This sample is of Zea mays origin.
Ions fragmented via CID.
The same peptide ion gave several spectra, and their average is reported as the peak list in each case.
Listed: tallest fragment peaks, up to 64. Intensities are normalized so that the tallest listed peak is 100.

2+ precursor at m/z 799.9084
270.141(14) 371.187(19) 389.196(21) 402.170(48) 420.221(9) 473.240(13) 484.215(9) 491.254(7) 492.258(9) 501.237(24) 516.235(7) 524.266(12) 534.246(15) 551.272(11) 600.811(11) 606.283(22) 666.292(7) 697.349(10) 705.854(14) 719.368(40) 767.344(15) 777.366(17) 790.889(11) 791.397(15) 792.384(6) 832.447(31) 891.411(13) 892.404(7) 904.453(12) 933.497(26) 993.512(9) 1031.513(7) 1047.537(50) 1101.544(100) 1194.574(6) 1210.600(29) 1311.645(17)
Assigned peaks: 1047.537 y9, 719.368 y6, 832.447 y7, 1210.600 y10, 933.497 y8, 606.283 y5, 389.196 b4, 371.187 b4-H2O, 1311.645 y11, 791.397 parent-NH3²⁺, 534.246 b5-H2O, 767.344 b7, 270.141 b3-H2O, 705.854 y12²⁺, 473.240 y4-H2O, 524.266 y9²⁺, 790.889 parent-H2O²⁺, 697.349 y12-NH3²⁺, 420.221 y3, 993.512 b9, 666.292 b6, 491.254 y4
Assignment: STVTYNTIIDALC[Carbamidomethyl]K (confidence 99%)
Molecular formula: C69H115N17O24S; Share of listed intensity explained: 59%